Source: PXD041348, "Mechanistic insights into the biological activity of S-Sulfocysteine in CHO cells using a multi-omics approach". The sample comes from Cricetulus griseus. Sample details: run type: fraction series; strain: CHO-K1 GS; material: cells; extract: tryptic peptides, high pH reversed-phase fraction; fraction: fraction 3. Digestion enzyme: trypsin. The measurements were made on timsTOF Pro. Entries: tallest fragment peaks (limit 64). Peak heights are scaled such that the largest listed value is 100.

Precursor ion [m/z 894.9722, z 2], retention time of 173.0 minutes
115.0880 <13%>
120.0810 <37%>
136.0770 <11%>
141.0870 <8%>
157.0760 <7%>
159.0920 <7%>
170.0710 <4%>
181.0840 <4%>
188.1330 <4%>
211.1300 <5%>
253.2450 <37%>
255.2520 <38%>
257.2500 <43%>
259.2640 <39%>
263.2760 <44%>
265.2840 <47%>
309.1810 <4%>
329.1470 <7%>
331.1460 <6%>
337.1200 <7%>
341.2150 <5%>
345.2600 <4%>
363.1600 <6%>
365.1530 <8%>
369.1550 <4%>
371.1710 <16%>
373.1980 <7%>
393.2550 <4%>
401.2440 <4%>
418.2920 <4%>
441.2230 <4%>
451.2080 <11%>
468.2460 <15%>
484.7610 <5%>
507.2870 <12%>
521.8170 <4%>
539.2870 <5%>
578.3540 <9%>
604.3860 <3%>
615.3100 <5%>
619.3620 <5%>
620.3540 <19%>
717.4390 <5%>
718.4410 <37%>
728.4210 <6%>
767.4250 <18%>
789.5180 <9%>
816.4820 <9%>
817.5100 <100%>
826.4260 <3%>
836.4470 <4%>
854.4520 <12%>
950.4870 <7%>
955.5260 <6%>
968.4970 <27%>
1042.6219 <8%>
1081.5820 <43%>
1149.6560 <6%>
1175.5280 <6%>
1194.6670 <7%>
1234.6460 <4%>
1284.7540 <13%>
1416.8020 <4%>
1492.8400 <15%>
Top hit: (tmtpro)-DSIFSNLIGQLDY (confidence 0.99)
Chemical formula: C75[13C]7H126N16[15N]2O26 | Calculated mass: 1787.9266 Da | Bonds covered: 7 of 12 | Protein's organism: Cricetulus griseus | Observed mass: 1787.930 Da | Order not shown by the fragments: D1-I3, G9-L11, D12-Y13
Peak assignments: 620.3540: b3 +(tmtpro)-DSI | 767.4250: b4 +F | 854.4520: b5 +S | 968.4970: b6 +N | 1081.5820: b7 +L | 1194.6670: b8 +I | 1492.8400: b11 +GQL | 836.4470: b5-18 | 950.4870: b6-18 | 341.2150: internal-NLI | 120.0810: imm(F) | 136.0770: imm(Y)